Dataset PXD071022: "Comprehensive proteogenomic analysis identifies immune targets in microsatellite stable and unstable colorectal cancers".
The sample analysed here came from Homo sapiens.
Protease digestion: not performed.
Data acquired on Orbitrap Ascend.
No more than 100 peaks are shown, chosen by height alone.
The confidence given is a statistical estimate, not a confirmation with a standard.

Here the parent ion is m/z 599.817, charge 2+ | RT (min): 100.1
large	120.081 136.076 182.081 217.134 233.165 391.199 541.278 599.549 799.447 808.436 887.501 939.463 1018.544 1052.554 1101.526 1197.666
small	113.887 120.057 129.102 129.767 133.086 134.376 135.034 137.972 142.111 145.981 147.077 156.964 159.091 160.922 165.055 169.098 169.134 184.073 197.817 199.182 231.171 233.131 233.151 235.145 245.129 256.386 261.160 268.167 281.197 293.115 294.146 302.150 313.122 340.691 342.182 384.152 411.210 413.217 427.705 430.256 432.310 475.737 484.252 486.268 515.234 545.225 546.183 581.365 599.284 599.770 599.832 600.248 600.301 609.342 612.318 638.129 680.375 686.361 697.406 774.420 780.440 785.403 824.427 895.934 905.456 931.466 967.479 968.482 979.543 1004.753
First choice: APVPPFAQPFGA
Certainty: 99%
Bonds covered: 7 of 11
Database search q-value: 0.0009
Protein: Palladin (PALLD, Q8WX93)
Organism: Homo sapiens
Peak annotations: imm(F) at 120.081; y2 at 147.077; b2 at 169.098; b3 at 268.167; y3 at 294.146; int. PFG at 302.150; int. PPF at 342.182; y4 at 391.199; int. PPFA at 413.217; int. PPFAQ at 541.278; b6 at 609.342; b7 at 680.375; a8 at 780.440; b8 at 808.436; y9 at 931.466; b10 at 1052.554
Probably mixed in: FIDERLLMY [z=2] - y1 at 182.081; b2 at 261.160; y2 at 313.122; b6 at 774.420; b7 at 887.501; y7 at 939.463; b8 at 1018.544